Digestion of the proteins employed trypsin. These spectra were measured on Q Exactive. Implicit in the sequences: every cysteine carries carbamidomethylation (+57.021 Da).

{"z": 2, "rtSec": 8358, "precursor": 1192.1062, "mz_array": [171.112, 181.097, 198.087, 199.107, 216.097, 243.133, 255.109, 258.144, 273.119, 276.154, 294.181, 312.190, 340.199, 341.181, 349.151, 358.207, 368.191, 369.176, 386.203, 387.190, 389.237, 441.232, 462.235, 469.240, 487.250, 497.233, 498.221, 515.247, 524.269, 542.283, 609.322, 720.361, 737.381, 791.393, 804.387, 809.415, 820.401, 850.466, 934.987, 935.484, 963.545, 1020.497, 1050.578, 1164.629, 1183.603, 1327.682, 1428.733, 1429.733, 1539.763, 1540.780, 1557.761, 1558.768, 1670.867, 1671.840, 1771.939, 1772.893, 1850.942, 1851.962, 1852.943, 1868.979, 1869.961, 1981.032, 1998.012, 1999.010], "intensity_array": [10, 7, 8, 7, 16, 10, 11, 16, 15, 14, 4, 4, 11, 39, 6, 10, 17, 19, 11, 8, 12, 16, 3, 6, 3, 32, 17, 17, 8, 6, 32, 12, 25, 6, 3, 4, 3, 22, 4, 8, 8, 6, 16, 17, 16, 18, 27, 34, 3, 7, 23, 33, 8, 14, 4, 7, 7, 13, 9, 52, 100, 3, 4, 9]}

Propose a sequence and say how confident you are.
1. QSGLEPTLETYNSLLQGYIEK | 99%

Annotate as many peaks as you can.
171.112 -> int GL, 181.097 -> int PT-H2O, 198.087 -> b2-H2O, 199.107 -> int PT, 216.097 -> b2, 243.133 -> int LE, 255.109 -> b3-H2O, 258.144 -> y2-H2O, 273.119 -> b3, 276.154 -> y2, 294.181 -> int PTL-H2O, 312.190 -> int PTL, 349.151 -> int QGY, 358.207 -> a4, 368.191 -> b4-H2O, 369.176 -> b4-NH3, 386.203 -> b4, 389.237 -> y3, 441.232 -> int LEPT, 462.235 -> int LQGY, 487.250 -> a5, 497.233 -> b5-H2O, 498.221 -> b5-NH3, 515.247 -> b5, 542.283 -> int PTLET, 609.322 -> y5, 720.361 -> y6-NH3, 737.381 -> y6, 809.415 -> b8-NH3, 850.466 -> y7, 934.987 -> y16++, 963.545 -> y8, 1050.578 -> y9, 1164.629 -> y10, 1183.603 -> precursor-NH3++, 1327.682 -> y11, 1428.733 -> y12, 1429.733 -> y12 isotope, 1539.763 -> y13-H2O, 1540.780 -> y13-NH3, 1557.761 -> y13, 1558.768 -> y13 isotope, 1670.867 -> y14, 1771.939 -> y15, 1850.942 -> y16-H2O, 1851.962 -> y16-NH3, 1868.979 -> y16, 1998.012 -> y17

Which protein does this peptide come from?
LRPPRC (MEDL_48051, A0A8S3TNW7), residues 249 to 269; it is shared, with other genes numbering 1.